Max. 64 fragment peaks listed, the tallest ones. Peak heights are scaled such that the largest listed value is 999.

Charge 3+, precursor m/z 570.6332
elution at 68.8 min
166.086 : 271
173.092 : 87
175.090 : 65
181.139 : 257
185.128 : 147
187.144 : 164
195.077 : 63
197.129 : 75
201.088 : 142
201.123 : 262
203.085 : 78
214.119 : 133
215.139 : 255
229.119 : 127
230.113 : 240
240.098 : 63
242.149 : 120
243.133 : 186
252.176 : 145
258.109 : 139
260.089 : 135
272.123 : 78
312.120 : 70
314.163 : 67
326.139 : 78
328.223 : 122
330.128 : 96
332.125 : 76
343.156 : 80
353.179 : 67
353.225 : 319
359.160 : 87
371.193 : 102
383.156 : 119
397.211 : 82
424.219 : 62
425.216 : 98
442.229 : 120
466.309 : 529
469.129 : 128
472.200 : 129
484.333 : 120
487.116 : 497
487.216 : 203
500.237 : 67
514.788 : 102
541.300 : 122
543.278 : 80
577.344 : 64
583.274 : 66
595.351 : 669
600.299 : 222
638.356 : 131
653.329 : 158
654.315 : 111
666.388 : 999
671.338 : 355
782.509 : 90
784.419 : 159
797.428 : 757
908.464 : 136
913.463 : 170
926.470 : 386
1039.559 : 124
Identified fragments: 181.139 -> y1, 252.176 -> y2, 353.225 -> y3, 466.309 -> y4, 595.351 -> y5, 666.388 -> y6, 797.428 -> y7, 926.470 -> y8, 1039.559 -> y9, 230.113 -> b2, 359.160 -> b3, 487.216 -> b4, 600.299 -> b5, 671.338 -> b6, 784.419 -> b7, 913.463 -> b8, 577.344 -> y5-H2O, 908.464 -> y8-H2O, 583.274 -> b5-NH3, 653.329 -> b6-H2O, 654.315 -> b6-NH3, 173.092 -> int(TA), 175.090 -> int(MA-CO), 185.128 -> int(LA), 187.144 -> int(LT-CO), 197.129 -> int(LT-H2O), 201.088 -> int(AE), 203.085 -> int(MA), 215.139 -> int(LT), 240.098 -> int(QE-H2O), 242.149 -> int(QL), 243.133 -> int(LE), 258.109 -> int(QE), 353.179 -> int(EQL-H2O), 371.193 -> int(EQL), 442.229 -> int(EQLA)
Candidates:
1. TQEQLALEMAELTAR(+6) | firm
Mods: a heavy SILAC label on R15; Theoretical neutral mass: 1708.8761 Da; Precursor error: +1.0 ppm; Bonds covered: 13 of 14; From protein: Moesin (MSN, P26038); Protein positions: 413-427; Organism: Homo sapiens; Neutral mass: 1708.878 Da; Order not shown by the fragments: T1-Q2

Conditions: The biological material was derived from Homo sapiens. Sample conditions: strain: HAP1; material: cells; dose: 5 µM; time: 4 hours; extract: diGly (ubiquitin remnant) peptide enrichment. Enzyme used for proteolysis: trypsin. Instrument: Q Exactive Plus, HCD.